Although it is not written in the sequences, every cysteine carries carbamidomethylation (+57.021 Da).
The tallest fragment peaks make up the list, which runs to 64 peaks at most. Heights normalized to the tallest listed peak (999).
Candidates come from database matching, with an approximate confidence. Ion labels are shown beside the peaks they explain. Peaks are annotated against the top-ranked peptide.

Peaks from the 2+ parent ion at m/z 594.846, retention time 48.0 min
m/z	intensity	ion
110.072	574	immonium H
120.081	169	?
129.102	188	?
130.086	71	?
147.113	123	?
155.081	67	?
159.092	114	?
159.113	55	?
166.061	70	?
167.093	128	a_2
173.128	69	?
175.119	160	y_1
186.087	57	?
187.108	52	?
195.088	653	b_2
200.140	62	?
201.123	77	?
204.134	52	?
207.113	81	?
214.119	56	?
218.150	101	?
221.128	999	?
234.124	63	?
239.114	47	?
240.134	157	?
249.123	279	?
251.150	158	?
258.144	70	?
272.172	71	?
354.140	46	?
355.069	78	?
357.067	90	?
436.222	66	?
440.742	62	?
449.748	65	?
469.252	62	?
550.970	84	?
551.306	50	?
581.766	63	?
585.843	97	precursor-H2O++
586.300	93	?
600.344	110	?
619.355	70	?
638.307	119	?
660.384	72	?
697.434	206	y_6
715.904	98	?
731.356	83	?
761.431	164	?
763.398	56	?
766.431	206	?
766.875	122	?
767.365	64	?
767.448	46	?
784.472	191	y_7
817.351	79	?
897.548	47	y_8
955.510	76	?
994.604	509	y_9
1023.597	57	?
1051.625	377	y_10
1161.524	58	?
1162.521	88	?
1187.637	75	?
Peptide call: HGPISPQLALR [firm, 99%]
PTMs: none | Calculated monoisotopic mass: 1187.6775 Da | Bonds covered: 6 of 10 | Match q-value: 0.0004 | Taxon: Phaffia rhodozyma

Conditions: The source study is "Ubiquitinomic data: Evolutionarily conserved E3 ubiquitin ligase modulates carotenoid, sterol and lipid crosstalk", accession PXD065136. Origin (species): Phaffia rhodozyma. Recorded for this sample: strain: CBS 6938; material: cells; time: 12 h culture; extract: K-ε-GG ubiquitin remnant peptide enrichment. The digesting enzyme was trypsin. Recorded with HCD fragmentation (instrument: Q Exactive HF-X).